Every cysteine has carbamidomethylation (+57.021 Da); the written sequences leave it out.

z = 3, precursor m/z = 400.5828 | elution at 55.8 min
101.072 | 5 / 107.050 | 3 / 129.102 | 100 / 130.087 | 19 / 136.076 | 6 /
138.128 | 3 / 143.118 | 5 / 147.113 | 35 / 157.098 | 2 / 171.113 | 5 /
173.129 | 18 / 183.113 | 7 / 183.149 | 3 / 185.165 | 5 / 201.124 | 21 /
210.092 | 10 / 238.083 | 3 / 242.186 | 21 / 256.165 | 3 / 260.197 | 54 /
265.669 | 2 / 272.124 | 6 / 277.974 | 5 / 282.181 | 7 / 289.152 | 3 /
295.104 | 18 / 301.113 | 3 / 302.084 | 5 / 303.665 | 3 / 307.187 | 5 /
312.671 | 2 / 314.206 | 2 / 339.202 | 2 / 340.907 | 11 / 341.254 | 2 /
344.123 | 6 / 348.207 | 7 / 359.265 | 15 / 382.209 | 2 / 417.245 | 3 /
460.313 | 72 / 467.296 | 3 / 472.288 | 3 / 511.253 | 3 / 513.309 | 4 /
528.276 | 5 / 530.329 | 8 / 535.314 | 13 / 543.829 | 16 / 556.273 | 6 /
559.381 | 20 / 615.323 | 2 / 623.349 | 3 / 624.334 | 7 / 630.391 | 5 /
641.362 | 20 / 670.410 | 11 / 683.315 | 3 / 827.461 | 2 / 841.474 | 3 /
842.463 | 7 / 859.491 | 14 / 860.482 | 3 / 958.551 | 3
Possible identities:
1. IKVGDQVTVLK | 0.99
Chemical formula: C54H98N14O16 | Monoisotopic mass: 1198.7285 Da | Bond coverage: 8 of 10 | Neutral mass: 1198.727 Da
Fragment assignments:
129.102  y1-18
460.313  y4
260.197  y2
147.113  y1
201.124  VT internal
242.186  b2
559.381  y5
641.362  b6
130.087  y1-17
173.129  VT-28 internal
543.829  y10^2
359.265  y3
859.491  y8
535.314  y10-17^2
670.410  y6-17
842.463  y8-17
624.334  b6-17
183.113  VT-18 internal
272.124  VGD internal
101.072  immonium Q
623.349  b6-18
958.551  y9
841.474  b8
301.113  GDQ internal
157.098  VG internal
312.671  b6-17^2
314.206  TVL internal
341.254  b3

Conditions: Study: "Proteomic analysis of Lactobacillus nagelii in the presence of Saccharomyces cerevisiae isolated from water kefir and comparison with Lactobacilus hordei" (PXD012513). Peptides were generated by digestion with trypsin. MS2 spectra: HCD, acquired on Q Exactive HF.